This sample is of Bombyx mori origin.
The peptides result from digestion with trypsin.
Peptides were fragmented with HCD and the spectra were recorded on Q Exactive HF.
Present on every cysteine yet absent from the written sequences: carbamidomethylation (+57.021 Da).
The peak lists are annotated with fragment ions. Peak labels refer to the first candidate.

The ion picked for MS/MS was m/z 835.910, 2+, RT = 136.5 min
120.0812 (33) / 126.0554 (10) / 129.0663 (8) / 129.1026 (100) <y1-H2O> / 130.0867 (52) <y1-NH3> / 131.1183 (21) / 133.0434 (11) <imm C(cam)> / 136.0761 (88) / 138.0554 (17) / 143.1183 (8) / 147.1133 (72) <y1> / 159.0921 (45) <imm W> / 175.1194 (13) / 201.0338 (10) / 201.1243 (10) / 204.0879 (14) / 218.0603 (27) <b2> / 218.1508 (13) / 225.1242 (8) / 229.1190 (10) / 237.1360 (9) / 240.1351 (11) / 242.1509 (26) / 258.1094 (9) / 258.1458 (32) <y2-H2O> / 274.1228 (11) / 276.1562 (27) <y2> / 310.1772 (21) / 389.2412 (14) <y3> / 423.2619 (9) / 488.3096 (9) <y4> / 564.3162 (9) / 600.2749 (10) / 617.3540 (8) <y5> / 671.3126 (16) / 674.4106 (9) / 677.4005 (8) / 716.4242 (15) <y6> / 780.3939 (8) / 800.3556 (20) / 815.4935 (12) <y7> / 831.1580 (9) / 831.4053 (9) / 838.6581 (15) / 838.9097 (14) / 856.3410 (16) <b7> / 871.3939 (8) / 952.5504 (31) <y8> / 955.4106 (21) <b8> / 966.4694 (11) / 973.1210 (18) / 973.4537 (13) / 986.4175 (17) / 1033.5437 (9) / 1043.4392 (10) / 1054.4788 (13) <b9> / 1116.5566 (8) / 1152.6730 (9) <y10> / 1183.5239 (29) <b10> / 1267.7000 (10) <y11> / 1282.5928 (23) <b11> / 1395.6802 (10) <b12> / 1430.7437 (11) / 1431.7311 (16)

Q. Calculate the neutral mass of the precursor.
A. 1669.805 Da = 2 × (m/z − 1.00728).

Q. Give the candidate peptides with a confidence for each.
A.
1. GCWDSIHVVEVIEK [99%]

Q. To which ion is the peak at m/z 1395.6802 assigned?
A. The annotation at m/z 1395.6802 is b12, which stands for the first 12 residues (GCWDSIHVVEVI), charge 1+.

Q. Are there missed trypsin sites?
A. No missed sites.